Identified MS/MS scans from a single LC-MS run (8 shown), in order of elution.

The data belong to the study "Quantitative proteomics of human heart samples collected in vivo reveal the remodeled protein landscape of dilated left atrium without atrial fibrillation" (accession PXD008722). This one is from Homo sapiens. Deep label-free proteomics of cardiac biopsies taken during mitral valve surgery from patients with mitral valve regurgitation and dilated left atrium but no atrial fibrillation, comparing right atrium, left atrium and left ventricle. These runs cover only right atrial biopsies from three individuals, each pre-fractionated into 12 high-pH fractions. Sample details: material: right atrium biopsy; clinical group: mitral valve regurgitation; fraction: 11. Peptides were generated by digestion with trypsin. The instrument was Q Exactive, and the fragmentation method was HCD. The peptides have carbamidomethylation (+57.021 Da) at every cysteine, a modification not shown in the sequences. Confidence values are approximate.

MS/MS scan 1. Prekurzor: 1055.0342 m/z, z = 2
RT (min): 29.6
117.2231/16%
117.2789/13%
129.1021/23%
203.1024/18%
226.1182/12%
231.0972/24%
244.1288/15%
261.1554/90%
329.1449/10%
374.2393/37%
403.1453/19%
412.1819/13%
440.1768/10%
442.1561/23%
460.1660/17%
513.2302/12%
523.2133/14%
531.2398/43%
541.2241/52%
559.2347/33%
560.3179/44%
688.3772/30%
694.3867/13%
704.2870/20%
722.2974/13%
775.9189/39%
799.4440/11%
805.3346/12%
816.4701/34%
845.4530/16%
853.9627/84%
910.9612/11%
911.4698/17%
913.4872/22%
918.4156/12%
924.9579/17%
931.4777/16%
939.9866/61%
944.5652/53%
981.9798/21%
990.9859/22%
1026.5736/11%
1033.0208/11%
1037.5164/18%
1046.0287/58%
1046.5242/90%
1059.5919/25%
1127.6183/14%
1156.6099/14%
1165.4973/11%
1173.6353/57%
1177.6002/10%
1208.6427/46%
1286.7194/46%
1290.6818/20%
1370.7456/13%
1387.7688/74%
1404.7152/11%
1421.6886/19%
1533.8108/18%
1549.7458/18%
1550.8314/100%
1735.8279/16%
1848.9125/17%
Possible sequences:
#1 TEGDGVYTLNDKKQWINK | 99%
Modified residues: none | Intensity explained: 84% | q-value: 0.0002 | Residues whose order the peaks leave open: T1-E2
Interpreted peaks: y1-H2O = 129.1021; a2 = 203.1024; b2 = 231.0972; y2-NH3 = 244.1288; y2 = 261.1554; internal GDGV = 329.1449; y3 = 374.2393; b4 = 403.1453; b5-H2O = 442.1561; b5 = 460.1660; a6 = 531.2398; b6-H2O = 541.2241; b6 = 559.2347; y4 = 560.3179; y5 = 688.3772; y11 2+ = 694.3867; b7-H2O = 704.2870; b7 = 722.2974; y12 2+ = 775.9189; y6-NH3 = 799.4440; b8-H2O = 805.3346; y6 = 816.4701; y14-NH3 2+ = 845.4530; y14 2+ = 853.9627; y15 2+ = 911.4698; b9-H2O = 918.4156; b16 2+ = 924.9579; y16-NH3 2+ = 931.4777; y16 2+ = 939.9866; y7 = 944.5652; b17 2+ = 981.9798; p-H2O 2+ = 1046.0287; p-NH3 2+ = 1046.5242; y8 = 1059.5919; y9-NH3 = 1156.6099; b11 = 1165.4973; y9 = 1173.6353; y10 = 1286.7194; y11-NH3 = 1370.7456; y11 = 1387.7688; b13 = 1421.6886; y12-NH3 = 1533.8108; b14 = 1549.7458; y12 = 1550.8314; b15 = 1735.8279; b16 = 1848.9125

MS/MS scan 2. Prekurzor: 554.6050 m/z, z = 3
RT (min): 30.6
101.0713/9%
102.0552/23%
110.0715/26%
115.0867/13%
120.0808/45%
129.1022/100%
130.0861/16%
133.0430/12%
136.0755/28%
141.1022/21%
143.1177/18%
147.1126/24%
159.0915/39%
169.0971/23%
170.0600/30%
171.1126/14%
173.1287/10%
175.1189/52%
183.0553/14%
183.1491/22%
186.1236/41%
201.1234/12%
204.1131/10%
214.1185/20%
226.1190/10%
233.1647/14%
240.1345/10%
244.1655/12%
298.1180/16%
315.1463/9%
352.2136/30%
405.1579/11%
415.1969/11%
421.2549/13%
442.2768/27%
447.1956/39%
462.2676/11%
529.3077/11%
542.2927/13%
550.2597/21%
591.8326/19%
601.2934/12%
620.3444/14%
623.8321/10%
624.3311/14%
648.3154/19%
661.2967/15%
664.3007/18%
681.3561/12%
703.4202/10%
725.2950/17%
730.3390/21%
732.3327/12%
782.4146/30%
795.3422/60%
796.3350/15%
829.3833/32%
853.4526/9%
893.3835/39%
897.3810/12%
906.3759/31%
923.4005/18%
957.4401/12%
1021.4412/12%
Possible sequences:
#1 NVGTGLVGAPACGDVM(ox)K | 90%
Modified residues: oxidation on M16 | Intensity explained: 34% | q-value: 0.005 | Residues whose order the peaks leave open: N1-V2, G3-L6, G8-A9, C12-M16
Interpreted peaks: y1-H2O = 129.1022; y1-NH3 = 130.0861; immonium C(cam) = 133.0430; y1 = 147.1126; a2 = 186.1236; b2 = 214.1185; y8-CH4SO 2+ = 415.1969; y8 2+ = 447.1956; b6 = 542.2927; b7-NH3 = 624.3311; y6-CH4SO = 661.2967; b8-NH3 = 681.3561; y6 = 725.2950; y7-CH4SO = 732.3327; y7 = 796.3350; y8-CH4SO = 829.3833; y8 = 893.3835; y10-CH4SO = 957.4401; y10 = 1021.4412

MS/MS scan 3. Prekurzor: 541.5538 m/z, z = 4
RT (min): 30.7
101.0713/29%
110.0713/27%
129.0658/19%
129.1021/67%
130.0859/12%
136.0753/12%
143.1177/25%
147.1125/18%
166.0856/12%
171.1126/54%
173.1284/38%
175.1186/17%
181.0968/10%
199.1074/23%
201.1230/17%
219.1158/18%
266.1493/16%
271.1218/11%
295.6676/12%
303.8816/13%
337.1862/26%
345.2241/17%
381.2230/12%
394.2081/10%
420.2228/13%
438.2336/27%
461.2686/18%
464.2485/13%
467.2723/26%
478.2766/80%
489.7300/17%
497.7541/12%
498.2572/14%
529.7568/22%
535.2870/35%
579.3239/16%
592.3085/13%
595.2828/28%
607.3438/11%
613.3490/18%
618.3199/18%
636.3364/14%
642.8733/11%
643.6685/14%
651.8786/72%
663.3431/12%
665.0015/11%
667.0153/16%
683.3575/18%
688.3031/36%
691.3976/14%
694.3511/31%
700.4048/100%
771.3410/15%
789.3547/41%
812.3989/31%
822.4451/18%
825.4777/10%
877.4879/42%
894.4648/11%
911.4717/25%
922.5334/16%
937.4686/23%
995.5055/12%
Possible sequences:
#1 GAPTPPAATPPSLKGGLATPPHK | 90%
Modified residues: none | Intensity explained: 46% | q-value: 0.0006 | Residues whose order the peaks leave open: G1-A2, P3-A7, P11-K14, G15-A18, P21-H22
Interpreted peaks: a2 = 101.0713; immonium H = 110.0713; b2 = 129.0658; y1-H2O = 129.1021; y1-NH3 = 130.0859; y1 = 147.1125; internal PPA = 266.1493; internal PPAA = 337.1862; y3 = 381.2230; internal PPAAT = 438.2336; internal PTPPA = 464.2485; y14 3+ = 467.2723; y4 = 478.2766; internal PTPPAA = 535.2870; y5 = 579.3239; b7 = 592.3085; y13-H2O 2+ = 642.8733; y13 2+ = 651.8786; b8 = 663.3431; y14-H2O 2+ = 691.3976; y14 2+ = 700.4048; y9 = 877.4879
Looks chimeric with: MRPSTDTITVM(ox)VENSHGLR, 4+, precursor 540.77. Ions: y1 = 175.1186; y3 = 345.2241; y6 = 683.3575; b6 = 688.3031; b7 = 789.3547; y7 = 812.3989; y8 = 911.4717

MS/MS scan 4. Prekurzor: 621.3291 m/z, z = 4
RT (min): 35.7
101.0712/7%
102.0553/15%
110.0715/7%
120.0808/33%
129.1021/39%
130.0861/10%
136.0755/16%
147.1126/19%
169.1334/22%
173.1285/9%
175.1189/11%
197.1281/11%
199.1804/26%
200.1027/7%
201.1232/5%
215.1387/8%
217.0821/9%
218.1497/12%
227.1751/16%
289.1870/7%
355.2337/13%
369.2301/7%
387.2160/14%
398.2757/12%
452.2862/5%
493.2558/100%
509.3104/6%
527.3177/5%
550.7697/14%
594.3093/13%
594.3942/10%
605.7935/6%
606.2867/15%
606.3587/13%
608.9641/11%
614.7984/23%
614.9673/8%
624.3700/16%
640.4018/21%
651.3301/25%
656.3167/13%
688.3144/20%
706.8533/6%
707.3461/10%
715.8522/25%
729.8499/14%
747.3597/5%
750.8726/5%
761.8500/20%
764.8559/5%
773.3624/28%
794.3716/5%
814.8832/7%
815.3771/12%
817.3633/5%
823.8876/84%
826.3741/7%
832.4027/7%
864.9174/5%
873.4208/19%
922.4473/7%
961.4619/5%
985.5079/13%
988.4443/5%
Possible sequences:
#1 ELKVGIPVTDENGNRLGESANAAK | 99%
Modified residues: none | Intensity explained: 43% | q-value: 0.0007 | Residues whose order the peaks leave open: E1-G5, G13-L16, G17-N21
Interpreted peaks: a1 = 102.0553; y1-H2O = 129.1021; y1-NH3 = 130.0861; y1 = 147.1126; y2-NH3 = 201.1232; a2 = 215.1387; y2 = 218.1497; y3 = 289.1870; b7 2+ = 369.2301; internal LKVG = 398.2757; b4-H2O = 452.2862; b5-H2O = 509.3104; b5 = 527.3177; y12 2+ = 594.3093; y18 3+ = 614.9673; b6 = 640.4018; y13 2+ = 651.3301; y14 2+ = 715.8522; y8 = 747.3597; y15-NH3 2+ = 764.8559; y15 2+ = 773.3624; y16-H2O 2+ = 814.8832; y16-NH3 2+ = 815.3771; y16 2+ = 823.8876; y17-NH3 2+ = 864.9174; y17 2+ = 873.4208

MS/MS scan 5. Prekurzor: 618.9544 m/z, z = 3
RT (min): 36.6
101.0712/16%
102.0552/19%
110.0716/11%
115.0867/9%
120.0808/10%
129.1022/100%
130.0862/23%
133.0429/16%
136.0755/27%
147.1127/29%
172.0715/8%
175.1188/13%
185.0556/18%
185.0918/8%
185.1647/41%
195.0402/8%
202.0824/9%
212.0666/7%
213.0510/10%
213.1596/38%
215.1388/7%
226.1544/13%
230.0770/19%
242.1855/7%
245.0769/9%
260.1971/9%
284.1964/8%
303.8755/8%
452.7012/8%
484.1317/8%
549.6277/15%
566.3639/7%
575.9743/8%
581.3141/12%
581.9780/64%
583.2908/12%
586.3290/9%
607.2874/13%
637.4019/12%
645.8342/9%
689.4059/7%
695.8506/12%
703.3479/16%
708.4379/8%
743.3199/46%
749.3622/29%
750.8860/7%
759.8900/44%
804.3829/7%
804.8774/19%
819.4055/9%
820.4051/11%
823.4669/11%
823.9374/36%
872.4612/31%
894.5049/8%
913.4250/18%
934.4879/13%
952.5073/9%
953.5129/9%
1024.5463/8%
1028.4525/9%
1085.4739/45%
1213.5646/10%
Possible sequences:
#1 DNQGNLKGDGLCCYLK | 99%
Modified residues: only the fixed ones | Intensity explained: 44% | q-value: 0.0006 | Residues whose order the peaks leave open: D1-N2, G4-L6, G10-L11, C13-Y14
Interpreted peaks: immonium Q = 101.0712; y1-H2O = 129.1022; y1-NH3 = 130.0862; immonium C(cam) = 133.0429; immonium Y = 136.0755; y1 = 147.1127; a2 = 202.0824; b2-H2O = 212.0666; b2-NH3 = 213.0510; b2 = 230.0770; y2-H2O = 242.1855; y2 = 260.1971; internal CCY = 484.1317; y4 = 583.2908; y10 2+ = 607.2874; y5 = 743.3199; y13 2+ = 749.3622; y14-H2O 2+ = 804.3829; y14-NH3 2+ = 804.8774; y7 = 913.4250; y8 = 1028.4525; y9 = 1085.4739; y10 = 1213.5646

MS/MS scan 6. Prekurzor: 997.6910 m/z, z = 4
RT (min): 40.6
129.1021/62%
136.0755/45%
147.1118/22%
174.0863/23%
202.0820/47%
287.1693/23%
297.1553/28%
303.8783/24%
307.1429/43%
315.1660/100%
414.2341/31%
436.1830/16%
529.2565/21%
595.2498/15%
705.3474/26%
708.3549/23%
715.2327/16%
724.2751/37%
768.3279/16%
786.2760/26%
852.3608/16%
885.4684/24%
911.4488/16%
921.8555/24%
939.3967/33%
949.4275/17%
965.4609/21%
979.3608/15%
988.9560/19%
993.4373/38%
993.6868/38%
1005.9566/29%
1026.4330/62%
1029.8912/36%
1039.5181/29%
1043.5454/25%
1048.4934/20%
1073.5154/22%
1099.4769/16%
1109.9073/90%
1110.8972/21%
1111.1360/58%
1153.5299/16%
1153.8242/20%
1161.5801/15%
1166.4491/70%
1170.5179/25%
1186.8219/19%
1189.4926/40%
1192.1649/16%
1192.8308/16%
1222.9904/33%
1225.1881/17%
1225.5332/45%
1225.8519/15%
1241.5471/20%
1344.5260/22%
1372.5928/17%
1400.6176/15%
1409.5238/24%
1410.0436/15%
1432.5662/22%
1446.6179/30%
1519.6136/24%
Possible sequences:
#1 NSLVDKPFAAKEDQLLCTDCYSNEYSSKCQECK | 99%
Modified residues: only the fixed ones | Intensity explained: 72% | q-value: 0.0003 | Residues whose order the peaks leave open: N1-S2, P7-A10, K11-E12, N23-E24, C29-Q30
Interpreted peaks: y1-H2O = 129.1021; immonium Y = 136.0755; y1 = 147.1118; a2 = 174.0863; b2 = 202.0820; a3 = 287.1693; b3-H2O = 297.1553; y2 = 307.1429; b3 = 315.1660; b4 = 414.2341; y3 = 436.1830; b5 = 529.2565; y9 2+ = 595.2498; b13 2+ = 708.3549; y5 = 724.2751; y6 = 852.3608; b16 2+ = 885.4684; y14 2+ = 921.8555; y7 = 939.3967; y15 2+ = 979.3608; p-NH3 4+ = 993.4373; p-NH3 4+ isotope = 993.6868; y8 = 1026.4330; y16 2+ = 1029.8912; b10 = 1043.5454; b19 2+ = 1073.5154; y17 2+ = 1109.9073; y27 3+ = 1111.1360; b20 2+ = 1153.5299; y28 3+ = 1153.8242; y18 2+ = 1166.4491; y9 = 1189.4926; y29 3+ = 1192.1649; y19 2+ = 1222.9904; y30 3+ = 1225.1881; y30 3+ isotope = 1225.5332; y21 2+ = 1344.5260; y11 = 1432.5662; y12 = 1519.6136

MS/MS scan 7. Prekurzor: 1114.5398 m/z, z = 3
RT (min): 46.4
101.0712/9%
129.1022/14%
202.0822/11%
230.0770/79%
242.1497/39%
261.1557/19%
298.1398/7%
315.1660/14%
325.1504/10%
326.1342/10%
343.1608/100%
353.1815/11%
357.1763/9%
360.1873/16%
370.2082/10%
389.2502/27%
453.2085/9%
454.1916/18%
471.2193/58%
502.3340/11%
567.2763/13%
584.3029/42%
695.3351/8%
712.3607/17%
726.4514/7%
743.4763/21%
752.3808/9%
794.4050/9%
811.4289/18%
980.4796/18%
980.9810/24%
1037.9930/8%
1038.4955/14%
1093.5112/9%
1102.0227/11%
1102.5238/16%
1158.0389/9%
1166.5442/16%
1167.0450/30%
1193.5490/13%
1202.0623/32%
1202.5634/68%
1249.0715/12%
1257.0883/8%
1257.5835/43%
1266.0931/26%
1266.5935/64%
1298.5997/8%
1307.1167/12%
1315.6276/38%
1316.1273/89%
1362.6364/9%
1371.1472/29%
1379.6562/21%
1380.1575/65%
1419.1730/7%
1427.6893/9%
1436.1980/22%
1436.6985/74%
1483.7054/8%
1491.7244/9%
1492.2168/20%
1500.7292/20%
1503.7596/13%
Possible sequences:
#1 NDLQLQVQAEQDNLNDAEERCDQLIKNK | 99%
Modified residues: only the fixed ones | Intensity explained: 89% | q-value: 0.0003 | Residues whose order the peaks leave open: N1-D2, N13-D16, A17-D22, Q23-L24, N27-K28
Interpreted peaks: immonium Q = 101.0712; y1-H2O = 129.1022; a2 = 202.0822; b2 = 230.0770; internal LQ = 242.1497; y2 = 261.1557; a3 = 315.1660; b3-H2O = 325.1504; b3-NH3 = 326.1342; b3 = 343.1608; internal DLQ = 357.1763; internal QLQ = 370.2082; y3 = 389.2502; b4-H2O = 453.2085; b4-NH3 = 454.1916; b4 = 471.2193; y4 = 502.3340; b5-NH3 = 567.2763; b5 = 584.3029; b6-NH3 = 695.3351; b6 = 712.3607; y6-NH3 = 726.4514; y6 = 743.4763; y12 2+ = 752.3808; b7-NH3 = 794.4050; b7 = 811.4289; y16 2+ = 980.4796; y16 2+ isotope = 980.9810; y17 2+ = 1037.9930; y17 2+ isotope = 1038.4955; y18-NH3 2+ = 1093.5112; y18 2+ = 1102.0227; y18 2+ isotope = 1102.5238; y19-NH3 2+ = 1158.0389; y19 2+ = 1166.5442; y19 2+ isotope = 1167.0450; y20-NH3 2+ = 1193.5490; y20 2+ = 1202.0623; y20 2+ isotope = 1202.5634; y21-H2O 2+ = 1257.0883; y21-NH3 2+ = 1257.5835; y21 2+ = 1266.0931; y21 2+ isotope = 1266.5935; y22-NH3 2+ = 1307.1167; y22 2+ = 1315.6276; y22 2+ isotope = 1316.1273; y23-NH3 2+ = 1371.1472; y23 2+ = 1379.6562; y23 2+ isotope = 1380.1575; y24-NH3 2+ = 1427.6893; y24 2+ = 1436.1980; y25-NH3 2+ = 1491.7244; y25-NH3 2+ isotope = 1492.2168; y12 = 1503.7596

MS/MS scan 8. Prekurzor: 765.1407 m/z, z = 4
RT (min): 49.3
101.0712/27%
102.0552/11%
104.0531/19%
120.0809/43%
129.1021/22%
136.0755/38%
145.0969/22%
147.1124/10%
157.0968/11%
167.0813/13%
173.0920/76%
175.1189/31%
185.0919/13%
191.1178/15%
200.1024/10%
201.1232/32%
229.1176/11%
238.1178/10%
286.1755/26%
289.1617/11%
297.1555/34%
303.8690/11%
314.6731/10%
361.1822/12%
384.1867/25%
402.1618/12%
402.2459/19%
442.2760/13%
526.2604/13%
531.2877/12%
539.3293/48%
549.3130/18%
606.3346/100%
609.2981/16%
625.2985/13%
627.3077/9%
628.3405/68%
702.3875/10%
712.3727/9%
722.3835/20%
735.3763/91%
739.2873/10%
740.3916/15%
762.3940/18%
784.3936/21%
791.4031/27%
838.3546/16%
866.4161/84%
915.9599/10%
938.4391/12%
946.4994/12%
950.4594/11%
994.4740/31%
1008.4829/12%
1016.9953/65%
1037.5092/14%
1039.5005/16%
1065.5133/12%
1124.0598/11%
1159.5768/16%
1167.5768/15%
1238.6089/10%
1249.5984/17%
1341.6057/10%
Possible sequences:
#1 TALPAQSAATLPARTQETPSAQMEGFLNR | 99%
Modified residues: none | Intensity explained: 62% | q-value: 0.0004 | Residues whose order the peaks leave open: T1-A2, P4-Q6, S7-A8, T10-L11, P12-T18, P19-S20
Interpreted peaks: immonium Q = 101.0712; immonium E = 102.0552; immonium M = 104.0531; immonium F = 120.0809; a2 = 145.0969; internal PS-CO = 157.0968; internal PS-H2O = 167.0813; b2 = 173.0920; y1 = 175.1189; internal PS = 185.0919; internal AQ = 200.1024; b3 = 286.1755; y2 = 289.1617; internal PAQ = 297.1555; internal PAQS = 384.1867; y3 = 402.2459; internal PAQSAA = 526.2604; y4 = 549.3130; y5 = 606.3346; y11 2+ = 625.2985; b8-H2O = 722.3835; y6 = 735.3763; b8 = 740.3916; y7 = 866.4161; y8 = 994.4740; y18-NH3 2+ = 1008.4829; y18 2+ = 1016.9953; y9 = 1065.5133; y20 2+ = 1124.0598; y21 2+ = 1159.5768; y23 2+ = 1238.6089; y11 = 1249.5984